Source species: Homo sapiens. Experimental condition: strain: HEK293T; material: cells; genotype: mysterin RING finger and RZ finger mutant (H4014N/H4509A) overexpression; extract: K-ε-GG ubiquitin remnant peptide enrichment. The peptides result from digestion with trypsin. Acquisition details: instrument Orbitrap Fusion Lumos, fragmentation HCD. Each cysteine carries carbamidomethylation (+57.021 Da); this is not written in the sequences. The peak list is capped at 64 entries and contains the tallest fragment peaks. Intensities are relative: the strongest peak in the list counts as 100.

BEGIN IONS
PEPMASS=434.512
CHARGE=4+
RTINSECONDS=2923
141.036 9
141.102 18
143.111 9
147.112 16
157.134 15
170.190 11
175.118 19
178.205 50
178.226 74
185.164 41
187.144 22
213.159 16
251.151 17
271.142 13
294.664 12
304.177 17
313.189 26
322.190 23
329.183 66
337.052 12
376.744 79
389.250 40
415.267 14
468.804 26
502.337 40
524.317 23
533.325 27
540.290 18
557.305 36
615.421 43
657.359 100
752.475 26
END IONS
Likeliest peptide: LKGSGNLEAIHIIK[+114.0429]K (95%)
Modified residues: a diglycine remnant of ubiquitin on K14
Molecular formula: C77H135N23O22
Calculated mass: 1734.0152 Da
Bonds covered: 8 of 14
Order not fixed by the main ion series: L1-N6, A9-I10
What each peak is:
b3-H2O++: 141.10
y1+: 147.11
int(AIH): 322.19
y5++: 376.74
y2+: 389.25
y7++: 468.80
y3+: 502.34
y8-H2O++: 524.32
y8++: 533.33
b6+: 557.31
y4+: 615.42
y5+: 752.48